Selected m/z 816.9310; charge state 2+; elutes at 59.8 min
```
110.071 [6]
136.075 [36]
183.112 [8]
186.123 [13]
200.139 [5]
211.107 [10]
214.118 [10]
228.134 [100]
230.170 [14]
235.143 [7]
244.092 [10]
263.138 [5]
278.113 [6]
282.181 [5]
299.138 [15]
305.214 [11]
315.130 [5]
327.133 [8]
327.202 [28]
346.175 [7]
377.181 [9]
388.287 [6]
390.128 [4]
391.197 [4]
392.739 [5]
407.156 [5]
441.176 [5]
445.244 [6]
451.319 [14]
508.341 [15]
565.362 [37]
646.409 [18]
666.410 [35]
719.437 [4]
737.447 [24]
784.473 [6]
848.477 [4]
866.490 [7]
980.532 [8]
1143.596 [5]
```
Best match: INVYYNEATGGK(+304.21)
Match confidence: secure, 99%
Mods: a TMTpro tag on K12; Monoisotopic mass: 1631.8480 Da; Source protein: Tubulin beta-4B chain (Tubb4b, P68372); Species: Mus musculus; Observed mass: 1631.847 Da
Assigned peaks: 451.319 [y1] | 508.341 [y2] | 565.362 [y3] | 666.410 [y4] | 737.447 [y5] | 866.490 [y6] | 980.532 [y7] | 1143.596 [y8] | 228.134 [b2] | 327.202 [b3] | 719.437 [y5-18] | 848.477 [y6-18] | 211.107 [b2-17] | 200.139 [a2] | 186.123 [int. NV-28] | 214.118 [int. NV] | 235.143 [int. VY-28] | 244.092 [int. NE] | 263.138 [int. VY] | 278.113 [int. YN] | 299.138 [int. YY-28] | 315.130 [int. NEA] | 327.133 [int. YY] | 377.181 [int. NVY] | 407.156 [int. YNE] | 441.176 [int. YYN] | 136.075 [imm Y] | 305.214 [whole tag]

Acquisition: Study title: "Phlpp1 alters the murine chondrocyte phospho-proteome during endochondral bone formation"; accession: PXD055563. The sample was sourced from Mus musculus. Sample conditions: material: chondrocytes; extract: total protein (unenriched); fraction: 10. Protein digestion was performed with trypsin. Instrument of acquisition: Orbitrap Fusion Lumos.